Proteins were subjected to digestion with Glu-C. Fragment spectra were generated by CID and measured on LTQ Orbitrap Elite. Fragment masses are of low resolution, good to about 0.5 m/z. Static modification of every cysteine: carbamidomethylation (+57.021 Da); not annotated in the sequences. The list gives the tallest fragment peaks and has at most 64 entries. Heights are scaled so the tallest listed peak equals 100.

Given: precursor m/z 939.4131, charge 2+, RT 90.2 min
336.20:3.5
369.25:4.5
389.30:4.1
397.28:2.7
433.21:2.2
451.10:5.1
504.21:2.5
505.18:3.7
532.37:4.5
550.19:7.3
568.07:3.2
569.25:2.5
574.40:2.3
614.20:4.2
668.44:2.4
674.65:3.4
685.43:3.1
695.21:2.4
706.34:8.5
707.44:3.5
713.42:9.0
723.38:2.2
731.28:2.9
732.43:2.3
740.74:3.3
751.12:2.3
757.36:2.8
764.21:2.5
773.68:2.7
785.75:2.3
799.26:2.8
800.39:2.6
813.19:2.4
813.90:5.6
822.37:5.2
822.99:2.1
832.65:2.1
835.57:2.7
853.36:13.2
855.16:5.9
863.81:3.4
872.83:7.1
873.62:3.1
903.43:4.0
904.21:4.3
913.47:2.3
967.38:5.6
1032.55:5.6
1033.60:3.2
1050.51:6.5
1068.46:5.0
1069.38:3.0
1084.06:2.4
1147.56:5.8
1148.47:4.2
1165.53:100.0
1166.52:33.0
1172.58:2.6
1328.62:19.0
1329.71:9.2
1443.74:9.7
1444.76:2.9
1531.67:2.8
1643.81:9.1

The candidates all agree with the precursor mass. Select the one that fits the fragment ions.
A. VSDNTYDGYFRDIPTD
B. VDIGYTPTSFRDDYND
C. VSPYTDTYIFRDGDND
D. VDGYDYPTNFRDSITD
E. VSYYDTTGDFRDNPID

D, that is, VDGYDYPTNFRDSITD. Matching the b and y ions to the spectrum gives 5 for A, 2 for B, 2 for C, 14 for D and 1 for E.

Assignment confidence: high, 99%
Assigned peaks: 1165.53: y10 | 1166.52: y10 M+1 | 1328.62: y11 or b11 | 853.36: y7 | 1443.74: y12 | 1643.81: b14 | 713.42: b6 or y12-18^2 | 706.34: y6 | 1050.51: y9-18 | 1147.56: y10-18 | 967.38: y8 | 1068.46: y9 | 707.44: y6 M+1 | 685.43: a6 | 1069.38: y9 M+1 | 1444.76: y12 M+1 | 1172.58: b10 | 695.21: b6-18